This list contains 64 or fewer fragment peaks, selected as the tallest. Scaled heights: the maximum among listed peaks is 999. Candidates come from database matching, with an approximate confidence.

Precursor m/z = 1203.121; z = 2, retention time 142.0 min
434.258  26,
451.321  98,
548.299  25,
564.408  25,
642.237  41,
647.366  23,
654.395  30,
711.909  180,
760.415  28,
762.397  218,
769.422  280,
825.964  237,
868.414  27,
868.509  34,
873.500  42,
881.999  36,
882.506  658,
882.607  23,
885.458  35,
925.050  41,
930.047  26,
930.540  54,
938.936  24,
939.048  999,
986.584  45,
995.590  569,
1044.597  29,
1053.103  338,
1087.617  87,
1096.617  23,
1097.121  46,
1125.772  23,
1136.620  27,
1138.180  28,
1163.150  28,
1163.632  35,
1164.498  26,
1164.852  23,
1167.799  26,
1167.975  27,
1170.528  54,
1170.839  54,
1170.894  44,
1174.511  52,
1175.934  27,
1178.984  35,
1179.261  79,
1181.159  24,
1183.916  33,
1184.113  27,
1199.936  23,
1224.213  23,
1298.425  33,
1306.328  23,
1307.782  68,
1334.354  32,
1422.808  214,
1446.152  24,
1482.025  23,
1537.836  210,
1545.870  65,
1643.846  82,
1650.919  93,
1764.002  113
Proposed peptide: (+304.21)-ENVDK(+304.21)LDDLLLIDS(+79.97)D [99%]
Modifications: a TMTpro tag on the N-terminus, a TMTpro tag on K5 and phosphorylation on S14
Calculated monoisotopic mass: 2404.2271 Da
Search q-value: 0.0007
Protein's organism: Plasmodium falciparum
Neutral mass: 2404.227 Da
Order not shown by the fragments: K5-L6, S14-D15
Interpreted peaks:
434.258  26 "b_1",
451.321  98 "unknown",
548.299  25 "b_2",
564.408  25 "unknown",
642.237  41 "y_5",
647.366  23 "b_3",
654.395  30 "unknown",
711.909  180 "b_7++",
760.415  28 "b_8-H2O++",
762.397  218 "b_4",
769.422  280 "b_8++",
825.964  237 "b_9++",
868.414  27 "y_7",
868.509  34 "unknown",
873.500  42 "b_10-H2O++",
881.999  36 "unknown",
882.506  658 "b_10++",
882.607  23 "unknown",
885.458  35 "y_8-H3PO4",
925.050  41 "unknown",
930.047  26 "b_11-H2O++",
930.540  54 "b_11-NH3++",
938.936  24 "unknown",
939.048  999 "b_11++",
986.584  45 "b_12-H2O++",
995.590  569 "b_12++",
1044.597  29 "b_13-NH3++",
1053.103  338 "b_13++",
1087.617  87 "b_14-H3PO4++",
1096.617  23 "unknown",
1097.121  46 "unknown",
1125.772  23 "unknown",
1136.620  27 "unknown",
1138.180  28 "unknown",
1163.150  28 "unknown",
1163.632  35 "unknown",
1164.498  26 "unknown",
1164.852  23 "unknown",
1167.799  26 "unknown",
1167.975  27 "unknown",
1170.528  54 "unknown",
1170.839  54 "unknown",
1170.894  44 "unknown",
1174.511  52 "unknown",
1175.934  27 "unknown",
1178.984  35 "unknown",
1179.261  79 "unknown",
1181.159  24 "unknown",
1183.916  33 "unknown",
1184.113  27 "unknown",
1199.936  23 "unknown",
1224.213  23 "unknown",
1298.425  33 "unknown",
1306.328  23 "unknown",
1307.782  68 "b_6",
1334.354  32 "unknown",
1422.808  214 "b_7",
1446.152  24 "unknown",
1482.025  23 "unknown",
1537.836  210 "b_8",
1545.870  65 "y_11-H3PO4",
1643.846  82 "y_11",
1650.919  93 "b_9",
1764.002  113 "b_10"

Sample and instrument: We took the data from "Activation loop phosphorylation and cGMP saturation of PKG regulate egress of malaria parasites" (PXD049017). The biological source of the sample is Plasmodium falciparum 3D7. The sample: strain: 3D7; material: schizonts; treatment: compound 2 for 2 h then washout for 15 min; extract: phosphopeptides (SMOAC TiO2 and Fe-NTA), high pH reversed-phase fraction; tmt mix: PKG-GFP control, pkg T695A and pkg T695E lines (rapamycin treated), 3 biological x 2 technical replicates; fraction: 4. Protein cleavage by trypsin. Tandem mass spectra were obtained on Orbitrap Eclipse by means of CID fragmentation.